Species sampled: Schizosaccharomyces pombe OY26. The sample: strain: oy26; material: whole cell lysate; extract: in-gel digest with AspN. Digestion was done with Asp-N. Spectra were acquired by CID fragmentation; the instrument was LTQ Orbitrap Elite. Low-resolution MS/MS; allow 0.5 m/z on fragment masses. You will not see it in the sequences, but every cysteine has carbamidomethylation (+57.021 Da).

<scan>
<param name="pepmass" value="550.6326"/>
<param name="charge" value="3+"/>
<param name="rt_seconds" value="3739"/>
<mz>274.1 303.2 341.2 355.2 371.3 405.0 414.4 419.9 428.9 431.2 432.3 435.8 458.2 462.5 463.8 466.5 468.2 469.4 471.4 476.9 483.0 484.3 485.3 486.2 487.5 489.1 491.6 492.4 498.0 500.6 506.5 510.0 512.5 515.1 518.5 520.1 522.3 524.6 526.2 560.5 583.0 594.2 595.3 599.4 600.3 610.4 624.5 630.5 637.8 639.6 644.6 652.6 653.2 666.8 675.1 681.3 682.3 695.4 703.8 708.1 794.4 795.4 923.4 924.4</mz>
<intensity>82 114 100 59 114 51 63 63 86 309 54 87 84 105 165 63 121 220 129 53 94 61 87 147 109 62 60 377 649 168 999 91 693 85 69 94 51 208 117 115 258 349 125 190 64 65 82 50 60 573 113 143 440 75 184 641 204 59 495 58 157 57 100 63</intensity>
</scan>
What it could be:
- DEKLIKEISYQARG	99%
Modified residues: none
Precursor mass error: -1.5 ppm
Intensity explained: 47%
Cleavages seen: 11 of 13
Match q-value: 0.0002
Measured neutral mass: 1648.876 Da
Order not fixed by the main ion series: A12-G14
Identified fragments:
512.5 y13^3
681.3 y6
639.6 y11^2
703.8 y12^2
594.2 y5
431.2 y4
583.0 y10^2
682.3 y6 13C
599.4 b5
794.4 y7
486.2 b4
595.3 y5 13C
526.2 y9^2
303.2 y3
462.5 y8^2
923.4 y8
341.2 y6^2
485.3 b8^2
428.9 b7^2
458.2 a4
610.4 b10^2
600.3 b5 13C
924.4 y8 13C
795.4 y7 13C
432.3 y4 13C